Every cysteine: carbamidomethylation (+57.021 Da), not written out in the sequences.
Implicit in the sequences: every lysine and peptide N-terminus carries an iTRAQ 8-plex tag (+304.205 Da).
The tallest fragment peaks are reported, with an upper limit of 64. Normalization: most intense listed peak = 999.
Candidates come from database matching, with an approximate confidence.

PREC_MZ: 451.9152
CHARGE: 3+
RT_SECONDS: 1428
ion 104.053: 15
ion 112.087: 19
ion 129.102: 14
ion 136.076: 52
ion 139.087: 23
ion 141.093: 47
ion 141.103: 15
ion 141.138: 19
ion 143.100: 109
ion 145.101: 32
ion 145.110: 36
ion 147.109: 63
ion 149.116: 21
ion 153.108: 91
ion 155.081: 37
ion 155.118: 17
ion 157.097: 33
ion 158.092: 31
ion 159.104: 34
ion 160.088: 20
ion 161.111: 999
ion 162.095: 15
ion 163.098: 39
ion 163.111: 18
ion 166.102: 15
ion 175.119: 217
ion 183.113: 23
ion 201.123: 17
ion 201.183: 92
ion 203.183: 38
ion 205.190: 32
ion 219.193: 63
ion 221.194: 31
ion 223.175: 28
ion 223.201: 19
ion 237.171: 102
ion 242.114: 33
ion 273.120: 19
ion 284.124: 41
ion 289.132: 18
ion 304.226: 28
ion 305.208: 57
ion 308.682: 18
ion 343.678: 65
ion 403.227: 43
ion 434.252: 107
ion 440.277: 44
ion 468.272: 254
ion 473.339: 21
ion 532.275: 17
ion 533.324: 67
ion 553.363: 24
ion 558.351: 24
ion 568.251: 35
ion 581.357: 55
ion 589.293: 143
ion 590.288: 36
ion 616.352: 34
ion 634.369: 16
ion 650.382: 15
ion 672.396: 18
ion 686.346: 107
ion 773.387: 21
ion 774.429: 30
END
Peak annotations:
175.12	y_1
403.23	y_3
532.28	y_4
589.29	y_5
686.35	y_6
343.68	y_6²⁺
773.39	y_7
468.27	b_1
581.36	b_2
158.09	y_1-NH3
273.12	y_2-NH3
650.38	b_3-H2O
440.28	a_1
553.36	a_2
242.11	internal-SPG
284.12	internal-PGE
112.09	imm. R-NH3
136.08	imm. Y
Peptide call: YLSPGELDR
Probability: 0.99
Modifications: only the fixed ones
Chemical formula: C53[13C]7H96N15[15N]O19
Calculated mass: 1352.7243 Da
Bond coverage: 7 of 8
Residues the ladder does not order: L7-D8

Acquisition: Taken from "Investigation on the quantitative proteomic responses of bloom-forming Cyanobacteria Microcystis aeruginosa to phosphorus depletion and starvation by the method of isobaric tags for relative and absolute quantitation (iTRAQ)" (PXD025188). Sample organism: Microcystis aeruginosa. Proteins were subjected to digestion with trypsin. Fragmentation: HCD; instrument: Q Exactive HF.